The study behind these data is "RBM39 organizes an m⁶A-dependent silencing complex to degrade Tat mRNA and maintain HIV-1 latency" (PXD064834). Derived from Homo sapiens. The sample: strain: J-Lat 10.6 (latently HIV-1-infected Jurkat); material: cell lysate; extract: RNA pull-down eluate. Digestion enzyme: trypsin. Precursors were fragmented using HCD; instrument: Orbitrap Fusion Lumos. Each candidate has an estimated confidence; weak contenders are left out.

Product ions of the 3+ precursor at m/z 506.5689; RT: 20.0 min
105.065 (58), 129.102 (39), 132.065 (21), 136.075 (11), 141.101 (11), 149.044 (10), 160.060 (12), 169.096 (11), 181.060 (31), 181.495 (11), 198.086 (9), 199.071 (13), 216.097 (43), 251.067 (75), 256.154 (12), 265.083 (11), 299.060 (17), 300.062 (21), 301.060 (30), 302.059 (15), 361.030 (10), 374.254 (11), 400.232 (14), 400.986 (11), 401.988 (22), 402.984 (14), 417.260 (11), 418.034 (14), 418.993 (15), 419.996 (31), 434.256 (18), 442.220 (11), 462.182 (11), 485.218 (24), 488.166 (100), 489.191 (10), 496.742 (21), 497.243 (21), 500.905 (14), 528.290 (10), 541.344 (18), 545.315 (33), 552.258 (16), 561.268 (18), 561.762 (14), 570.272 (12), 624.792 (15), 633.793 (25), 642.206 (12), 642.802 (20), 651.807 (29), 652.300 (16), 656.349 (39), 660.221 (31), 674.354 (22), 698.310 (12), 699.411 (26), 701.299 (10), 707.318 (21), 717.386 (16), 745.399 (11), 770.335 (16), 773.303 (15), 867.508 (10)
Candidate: SQYEQLAEQNRK with an aluminium ion in place of three protons (+23.958 Da); the site is not settled (90%)
Protein's organism: Homo sapiens
Precursor neutral mass: 1516.685 Da
Peaks accounted for:
| m/z | ion |
|---|---|
| 129.102 | y(1)-H2O |
| 136.075 | imm. Y |
| 198.086 | b(2)-H2O |
| 199.071 | b(2)-NH3 |
| 216.097 | b(2) |
| 400.232 | y(3)-NH3 |
| 417.260 | y(3) |
| 528.290 | y(4)-NH3 |
| 545.315 | y(4) |
| 561.268 | y(9)-H2O++ |
| 561.762 | y(9)-NH3++ |
| 570.272 | y(9)++ |
| 642.206 | b(5)-H2O |
| 642.802 | y(10)-H2O++ |
| 651.807 | y(10)++ |
| 656.349 | y(5)-H2O |
| 660.221 | b(5) |
| 674.354 | y(5) |
| 707.318 | y(11)-NH3++ |
| 745.399 | y(6) |
| 773.303 | b(6) |